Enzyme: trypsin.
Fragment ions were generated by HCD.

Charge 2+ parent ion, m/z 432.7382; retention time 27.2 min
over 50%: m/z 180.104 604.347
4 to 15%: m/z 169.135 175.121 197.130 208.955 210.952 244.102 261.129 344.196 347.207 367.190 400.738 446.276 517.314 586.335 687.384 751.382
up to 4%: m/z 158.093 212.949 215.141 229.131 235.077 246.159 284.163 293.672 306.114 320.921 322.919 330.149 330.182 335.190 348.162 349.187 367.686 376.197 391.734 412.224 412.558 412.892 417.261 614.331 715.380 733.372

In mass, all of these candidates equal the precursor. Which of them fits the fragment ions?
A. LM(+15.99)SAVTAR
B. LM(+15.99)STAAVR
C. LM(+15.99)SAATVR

The peptide is LM(+15.99)SAVTAR (A).

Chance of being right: 0.99
Annotation: 158.09 = y1-17; 175.12 = y1; 197.13 = b2-64; 229.13 = y2-17; 235.08 = int. M(+15.99)S; 246.16 = y2; 261.13 = b2; 284.16 = b3-64; 293.67 = y6-18^2+; 306.11 = int. M(+15.99)SA; 330.15 = b3-18; 330.18 = y3-17; 344.20 = y7-64^2+; 347.21 = y3; 348.16 = b3; 367.19 = y7-18^2+; 367.69 = y7-17^2+; 376.20 = y7^2+; 400.74 = p-64^2+; 446.28 = y4; 517.31 = y5; 586.34 = y6-18; 604.35 = y6; 687.38 = y7-64; 733.37 = y7-18; 751.38 = y7